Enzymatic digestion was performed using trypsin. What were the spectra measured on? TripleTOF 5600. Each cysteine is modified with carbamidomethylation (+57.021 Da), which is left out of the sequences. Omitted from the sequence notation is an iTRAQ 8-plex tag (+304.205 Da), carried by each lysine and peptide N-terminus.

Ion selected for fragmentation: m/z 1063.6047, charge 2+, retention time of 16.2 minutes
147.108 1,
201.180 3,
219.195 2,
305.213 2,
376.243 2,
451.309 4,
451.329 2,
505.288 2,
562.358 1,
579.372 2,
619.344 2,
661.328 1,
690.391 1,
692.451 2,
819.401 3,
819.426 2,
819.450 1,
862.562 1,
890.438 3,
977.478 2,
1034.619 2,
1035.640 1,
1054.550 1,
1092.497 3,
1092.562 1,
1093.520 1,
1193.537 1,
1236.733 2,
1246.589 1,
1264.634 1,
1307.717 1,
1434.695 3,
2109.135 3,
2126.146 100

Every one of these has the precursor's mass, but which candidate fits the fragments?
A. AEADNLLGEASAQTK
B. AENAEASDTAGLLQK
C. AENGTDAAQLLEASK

B, sequence AENAEASDTAGLLQK.

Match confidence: confident, 99%
Ions assigned:
ion	m/z
precursor	2126.146
y1	451.309
b8	1092.497
b6	890.438
b12	1434.695
y2	579.372
y9	1236.733
b1	376.243
intact tag	305.213
b3	619.344
y3	692.451
b2	505.288
b5	819.426
b7	977.478
precursor-H2O^2+	1054.550
y2-NH3	562.358
y10	1307.717
y5	862.562
b9	1193.537
b10-H2O	1246.589